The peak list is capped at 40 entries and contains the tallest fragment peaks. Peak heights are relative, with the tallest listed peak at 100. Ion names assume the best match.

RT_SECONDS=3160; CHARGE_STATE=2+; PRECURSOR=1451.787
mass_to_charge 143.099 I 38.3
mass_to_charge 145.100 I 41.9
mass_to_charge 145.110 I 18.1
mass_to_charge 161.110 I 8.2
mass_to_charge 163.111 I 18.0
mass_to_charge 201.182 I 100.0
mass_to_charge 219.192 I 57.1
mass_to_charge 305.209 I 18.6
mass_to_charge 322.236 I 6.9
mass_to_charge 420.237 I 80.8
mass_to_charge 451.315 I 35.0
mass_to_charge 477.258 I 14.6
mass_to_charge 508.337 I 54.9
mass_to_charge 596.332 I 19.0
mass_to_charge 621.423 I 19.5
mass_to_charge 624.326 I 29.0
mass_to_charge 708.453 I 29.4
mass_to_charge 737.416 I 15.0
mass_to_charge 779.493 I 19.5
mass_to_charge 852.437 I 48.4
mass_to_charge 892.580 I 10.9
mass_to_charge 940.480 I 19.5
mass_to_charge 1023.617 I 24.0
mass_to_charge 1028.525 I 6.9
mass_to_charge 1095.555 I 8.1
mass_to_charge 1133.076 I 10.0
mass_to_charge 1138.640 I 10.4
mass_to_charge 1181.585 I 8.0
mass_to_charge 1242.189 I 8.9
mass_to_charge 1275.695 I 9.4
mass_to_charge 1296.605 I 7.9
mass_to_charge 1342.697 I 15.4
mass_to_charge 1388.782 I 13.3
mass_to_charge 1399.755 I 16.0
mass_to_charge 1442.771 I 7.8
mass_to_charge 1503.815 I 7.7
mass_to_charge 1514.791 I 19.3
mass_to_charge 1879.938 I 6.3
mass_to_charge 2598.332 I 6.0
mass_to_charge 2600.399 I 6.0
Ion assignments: 420.237 -> b1+, 508.337 -> y2+, 852.437 -> b5+, 451.315 -> y1+, 708.453 -> y4+, 624.326 -> b3+, 1023.617 -> y7+, 621.423 -> y3+, 779.493 -> y5+, 940.480 -> b11++, 1514.791 -> b8+, 596.332 -> a3+, 305.209 -> whole tag, 1399.755 -> b7+, 737.416 -> b4+, 477.258 -> b2+, 1388.782 -> y10+, 892.580 -> y6+, 1138.640 -> y8+, 1133.076 -> b15-NH3++, 1275.695 -> y9+, 1242.189 -> y17++, 1442.771 -> precursor-H2O++, 1503.815 -> y11+, 1879.938 -> b11+
Candidate sequences:
1. (itraq8)-DGFIDK(itraq8)DDLHDMLASLGK(itraq8)	99%
PTMs: an iTRAQ 8-plex tag on the N-terminus, an iTRAQ 8-plex tag on K6 and an iTRAQ 8-plex tag on K18 | Matched intensity: 61% | Bonds covered: 16 of 17 | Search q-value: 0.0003 | Organism: Penaeus vannamei | Residues the ladder does not order: K6-D7

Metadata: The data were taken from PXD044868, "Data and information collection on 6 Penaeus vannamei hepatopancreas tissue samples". The sample derives from Penaeus vannamei. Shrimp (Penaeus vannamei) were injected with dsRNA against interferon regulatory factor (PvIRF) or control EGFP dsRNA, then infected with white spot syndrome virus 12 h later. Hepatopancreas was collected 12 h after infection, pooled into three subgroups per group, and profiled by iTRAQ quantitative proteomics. The sample: material: hepatopancreas; treatment: white spot syndrome virus infection; time: 12 h post infection. For digestion, trypsin was used. Instrument for these spectra: Q Exactive HF.